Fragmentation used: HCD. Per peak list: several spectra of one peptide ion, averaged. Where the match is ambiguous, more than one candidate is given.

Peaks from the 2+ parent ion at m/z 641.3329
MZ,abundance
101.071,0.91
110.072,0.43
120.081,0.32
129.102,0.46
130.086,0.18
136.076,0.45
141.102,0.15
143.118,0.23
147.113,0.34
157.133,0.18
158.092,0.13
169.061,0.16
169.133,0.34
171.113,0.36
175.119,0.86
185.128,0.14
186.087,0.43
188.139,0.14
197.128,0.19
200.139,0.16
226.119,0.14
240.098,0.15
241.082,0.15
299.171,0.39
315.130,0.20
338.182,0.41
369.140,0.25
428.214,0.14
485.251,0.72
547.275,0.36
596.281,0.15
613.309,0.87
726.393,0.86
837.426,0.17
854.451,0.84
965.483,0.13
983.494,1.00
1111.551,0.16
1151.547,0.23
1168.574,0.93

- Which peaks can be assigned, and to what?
  imm(Q) 101.071, imm(F) 120.081, imm(Y) 136.076, a2 143.118, y1-17 158.092, b2 171.113, y1 175.119, internal GQ 186.087, b3 299.171, internal GQE 315.130, y2 338.182, b4 428.214, y3 485.251, y8-18^2+ 547.275, y4-17 596.281, y4 613.309, y5 726.393, y6-17 837.426, y6 854.451, y7-18 965.483, y7 983.494, y8 1111.551, y9-17 1151.547, y9 1168.574

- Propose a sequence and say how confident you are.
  {"IGQEQLQFYR": "99%"}

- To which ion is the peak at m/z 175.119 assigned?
  The identity of the m/z 175.119 peak is y1: the last residue (R), charge 1+.

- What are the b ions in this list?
  b2, b3 and b4.